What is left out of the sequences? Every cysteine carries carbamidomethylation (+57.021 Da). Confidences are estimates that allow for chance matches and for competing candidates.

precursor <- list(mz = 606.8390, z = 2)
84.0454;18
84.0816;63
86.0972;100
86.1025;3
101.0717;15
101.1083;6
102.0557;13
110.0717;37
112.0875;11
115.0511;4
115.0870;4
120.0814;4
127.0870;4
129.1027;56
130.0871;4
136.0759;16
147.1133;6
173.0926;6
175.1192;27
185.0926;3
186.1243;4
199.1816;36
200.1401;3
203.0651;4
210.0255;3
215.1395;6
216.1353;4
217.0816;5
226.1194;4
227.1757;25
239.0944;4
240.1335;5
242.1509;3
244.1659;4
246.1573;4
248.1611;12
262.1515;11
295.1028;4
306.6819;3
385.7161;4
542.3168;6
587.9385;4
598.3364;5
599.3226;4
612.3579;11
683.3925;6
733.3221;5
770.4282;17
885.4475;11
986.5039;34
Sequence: ILTDSAHTKAR
How sure: high
Modified residues: none; Molecular formula: C51H89N17O17; Error: +1.0 ppm; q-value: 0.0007
Interpreted peaks:
* 86.0972 = imm. L/I
* 84.0816 = imm. K-NH3
* 110.0717 = imm. H
* 199.1816 = a2
* 986.5039 = y9
* 175.1192 = y1
* 227.1757 = b2
* 770.4282 = y7
* 112.0875 = imm. R-NH3
* 885.4475 = y8
* 612.3579 = y5
* 683.3925 = y6
* 215.1395 = int(LT)
* 101.1083 = imm. K
* 217.0816 = int(TD)
* 385.7161 = y7^2+
* 246.1573 = y2
* 203.0651 = int(DS)
* 306.6819 = y5^2+
* 200.1401 = int(KA)

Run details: The proteins were cleaved with trypsin. Setup: Q Exactive HF, HCD.